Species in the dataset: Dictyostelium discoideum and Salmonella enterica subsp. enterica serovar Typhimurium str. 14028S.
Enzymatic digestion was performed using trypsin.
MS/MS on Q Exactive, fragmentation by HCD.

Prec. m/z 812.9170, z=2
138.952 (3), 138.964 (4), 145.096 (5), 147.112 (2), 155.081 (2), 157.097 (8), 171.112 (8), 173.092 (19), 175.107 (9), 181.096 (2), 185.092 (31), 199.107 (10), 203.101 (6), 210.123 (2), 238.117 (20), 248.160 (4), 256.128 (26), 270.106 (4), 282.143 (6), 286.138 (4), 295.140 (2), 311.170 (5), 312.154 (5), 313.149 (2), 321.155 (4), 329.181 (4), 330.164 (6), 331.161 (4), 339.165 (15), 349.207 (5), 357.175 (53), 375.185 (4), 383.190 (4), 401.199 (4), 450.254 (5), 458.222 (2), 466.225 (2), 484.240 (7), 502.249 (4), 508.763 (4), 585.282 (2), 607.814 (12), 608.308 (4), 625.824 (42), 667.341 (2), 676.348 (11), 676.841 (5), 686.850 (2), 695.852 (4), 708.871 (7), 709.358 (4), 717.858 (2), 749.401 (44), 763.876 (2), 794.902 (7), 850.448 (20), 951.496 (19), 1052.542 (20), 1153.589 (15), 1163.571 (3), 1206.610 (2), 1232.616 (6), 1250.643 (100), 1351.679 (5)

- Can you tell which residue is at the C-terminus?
  Lysine, K.

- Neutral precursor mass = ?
  1623.819 Da, the result of (m/z minus 1.00728) times 2.

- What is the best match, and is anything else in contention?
  ATTTPTTTTPTTTTTK (99%)

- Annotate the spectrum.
  145.096 a2
147.112 y1
155.081 b2-H2O
171.112 int. TP-CO
173.092 b2
175.107 int. TT-CO
181.096 int. TP-H2O
185.092 int. TT-H2O
199.107 int. TP
203.101 int. TT
248.160 y2
256.128 b3-H2O
349.207 y3
357.175 b4-H2O
375.185 b4
401.199 int. TTTP
450.254 y4
502.249 int. PTTTT
625.824 y12(2+)
667.341 y13-H2O(2+)
676.348 y13(2+)
749.401 y7
850.448 y8
951.496 y9
1052.542 y10
1153.589 y11
1250.643 y12
1351.679 y13

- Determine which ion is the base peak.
  The ion observed at m/z 1250.643 is y12. It represents the last 12 residues (PTTTTPTTTTTK), charge 1+.

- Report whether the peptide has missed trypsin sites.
  None present.

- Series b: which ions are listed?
  b2 and b4.

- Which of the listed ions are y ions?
  y1, y2, y3, y4, y7, y8, y9, y10, y11, y12 and y13.